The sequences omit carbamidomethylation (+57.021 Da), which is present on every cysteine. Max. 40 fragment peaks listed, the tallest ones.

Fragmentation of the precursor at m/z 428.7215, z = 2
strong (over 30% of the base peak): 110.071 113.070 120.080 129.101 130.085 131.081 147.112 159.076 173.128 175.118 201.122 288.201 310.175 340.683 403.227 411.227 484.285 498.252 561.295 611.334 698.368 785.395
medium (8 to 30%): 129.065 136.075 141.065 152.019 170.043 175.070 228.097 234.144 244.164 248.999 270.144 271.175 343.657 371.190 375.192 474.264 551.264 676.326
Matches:
#1 ASSLSTYK	confident
Chemical formula: C37H61N9O14; Theoretical neutral mass: 855.4338 Da; Matched intensity: 54%; Cleavages seen: 6 of 7; Protein: Bromodomain adjacent to zinc finger domain protein 1A (BAZ1A, Q9NRL2); Taxon: Homo sapiens; Stretches of unproven order: S5-T6
Identified fragments:
147.112: y(1)
310.175: y(2)
498.252: y(4)
611.334: y(5)
698.368: y(6)
785.395: y(7)
159.076: b(2)
129.101: y(1)-H2O
130.085: y(1)-NH3
340.683: y(6)-H2O++
141.065: b(2)-H2O
228.097: b(3)-H2O
131.081: a(2)
173.128: int SL-CO
175.070: int SS
201.122: int SL
136.075: imm. Y

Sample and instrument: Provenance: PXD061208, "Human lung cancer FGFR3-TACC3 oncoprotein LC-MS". The biological source of the sample is Homo sapiens. The study looks for interaction partners that may mediate oncogenesis driven by the FGFR3-TACC3 fusion in lung cancer. FLAG immunoprecipitates from A549 cells expressing FGFR3 or one of two FGFR3-TACC3 fusion variants (FTS, FTL) were analysed by label-free quantitative proteomics. RIPA lysis, anti-FLAG M2 bead immunoprecipitation, FASP trypsin digestion; nanoLC (C18, 60 min gradient) on Orbitrap Exploris 480 with FAIMS (-40/-60 V), DDA HCD, label-free. Recorded for this sample: strain: A549; material: cell lysate immunoprecipitate; extract: anti-FLAG immunoprecipitation. Protease: trypsin. The spectra come from Orbitrap Exploris 480, and fragmentation was by HCD.